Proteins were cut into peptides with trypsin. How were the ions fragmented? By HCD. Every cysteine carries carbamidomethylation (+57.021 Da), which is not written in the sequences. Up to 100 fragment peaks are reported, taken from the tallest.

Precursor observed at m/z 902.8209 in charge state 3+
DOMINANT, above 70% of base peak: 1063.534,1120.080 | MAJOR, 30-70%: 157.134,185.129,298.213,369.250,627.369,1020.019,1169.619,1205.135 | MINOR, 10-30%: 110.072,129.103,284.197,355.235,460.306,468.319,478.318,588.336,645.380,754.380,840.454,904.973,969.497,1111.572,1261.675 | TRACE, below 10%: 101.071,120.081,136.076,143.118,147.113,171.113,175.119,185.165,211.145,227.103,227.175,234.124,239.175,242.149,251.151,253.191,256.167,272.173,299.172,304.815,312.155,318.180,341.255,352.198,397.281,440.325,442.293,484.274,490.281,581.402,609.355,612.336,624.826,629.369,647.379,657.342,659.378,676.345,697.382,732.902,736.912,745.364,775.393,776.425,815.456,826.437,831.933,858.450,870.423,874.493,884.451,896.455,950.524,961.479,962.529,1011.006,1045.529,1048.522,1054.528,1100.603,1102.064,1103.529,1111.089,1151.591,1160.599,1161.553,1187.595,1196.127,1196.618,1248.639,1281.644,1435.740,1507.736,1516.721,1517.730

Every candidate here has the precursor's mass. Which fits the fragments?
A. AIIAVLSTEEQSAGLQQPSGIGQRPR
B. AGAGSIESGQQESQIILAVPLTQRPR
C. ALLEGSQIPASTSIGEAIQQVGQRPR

Select A (AIIAVLSTEEQSAGLQQPSGIGQRPR).

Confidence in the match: very strong, 99%
Fragment matches: imm(Q) (101.071), int(AV-CO) (143.118), a2 (157.134), int(AV) (171.113), y1 (175.119), b2 (185.129), int(II) (227.175), int(LQ) (242.149), y2 (272.173), int(IAV) (284.197), b3 (298.213), int(GLQ) (299.172), a4 (341.255), b4 (369.250), int(IIAV) (397.281), a5 (440.325), b5 (468.319), y9 2+ (484.274), b6 (581.402), y11 2+ (612.336), y13 2+ (697.382), y14 2+ (732.902), y15 2+ (776.425), y16-NH3 2+ (831.933), y16 2+ (840.454), y17-NH3 2+ (896.455), y17 2+ (904.973), y9-NH3 (950.524), y18 2+ (969.497), y19-H2O 2+ (1011.006), y19 2+ (1020.019), y20-H2O 2+ (1054.528), y20 2+ (1063.534), y21-NH3 2+ (1111.572), y21 2+ (1120.080), y22-H2O 2+ (1160.599), y22 2+ (1169.619), y23-H2O 2+ (1196.127), y23-NH3 2+ (1196.618), y23 2+ (1205.135), y24 2+ (1261.675)